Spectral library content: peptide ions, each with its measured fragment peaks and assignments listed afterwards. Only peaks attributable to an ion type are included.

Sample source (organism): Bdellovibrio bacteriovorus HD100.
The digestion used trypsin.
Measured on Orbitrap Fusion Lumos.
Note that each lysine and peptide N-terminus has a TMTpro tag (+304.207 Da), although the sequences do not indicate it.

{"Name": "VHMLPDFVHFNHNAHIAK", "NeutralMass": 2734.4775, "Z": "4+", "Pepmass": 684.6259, "MZ": [110.07,213.09,252.11,269.11,271.17,305.21,336.69,360.15,376.29,393.24,404.28,451.32,499.28,513.35,522.36,541.34,547.82,572.81,596.28,635.44,644.39,672.38,678.38,746.91,757.47,772.50,785.46,796.44,843.53,869.98,870.48,946.98,976.01,976.52,982.50,983.00,1094.64,1144.61,1243.68,1355.75], "i": [51,13,5,5,100,9,58,21,10,25,59,40,21,7,98,95,5,9,6,44,9,43,16,29,7,23,39,6,9,5,7,12,21,33,10,17,5,4,10,4], "label": ["imm H","int PD","int NH","int HM","b2^2+","intact tag","b3^2+","int PDF","a1","b4^2+","b1","y1","b6^2+","a2","y2","b2","y7^2+","b7^2+","int PDFVH","y3","a3","b3","y9^2+","y10^2+","a4","y4","b4","y11^2+","y5","y12^2+","y12^2+ isotope","b13^2+","y14^2+","y14^2+ isotope","b14^2+","b14^2+ isotope","y7","b7","b8","y9"]}
Confidence: 0.99

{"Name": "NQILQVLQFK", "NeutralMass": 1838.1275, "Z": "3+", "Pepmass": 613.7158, "MZ": [120.08,305.22,419.26,451.32,547.32,598.39,660.40,709.42,726.45,773.48,839.53,901.54], "i": [90,15,10,100,76,35,69,12,21,33,14,28], "label": ["imm F","intact tag","b1","y1","b2","y2","b3","y3-17","y3","b4","y4","b5"]}
Confidence: 0.99

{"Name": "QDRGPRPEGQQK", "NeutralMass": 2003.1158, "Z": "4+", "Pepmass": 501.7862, "MZ": [281.68,305.21,338.86,352.70,381.21,414.23,433.27,451.32,486.28,497.53,499.28,548.30,640.84,704.87,764.46,777.41,777.91,990.56], "i": [14,35,7,39,18,31,25,94,79,23,100,69,69,61,14,18,32,10], "label": ["y2-17^2+","intact tag","b6^3+","b3^2+","b4^2+","b8^3+","b1","y1","y10^3+","p-17^4+","b6-17^2+","b2","b9-17^2+","b10-17^2+","y4","b11^2+","y11-17^2+","y6"]}
Confidence: 0.99

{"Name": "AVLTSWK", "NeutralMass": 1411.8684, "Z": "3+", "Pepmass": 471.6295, "MZ": [159.09,246.12,274.12,305.21,310.69,348.26,376.25,447.32,451.32,475.32,560.41,588.40,637.40,671.44,689.45,724.43,748.49,758.47,776.48,825.48], "i": [36,10,3,16,27,6,53,8,98,100,4,47,29,15,10,13,3,11,5,4], "label": ["imm W","int SW-28","int SW","intact tag","y2-17^2+","a1","b1","a2","y1","b2","a3","b3","y2","b4-18","b4","y3","a5","b5-18","b5","y4"]}
Confidence: 0.99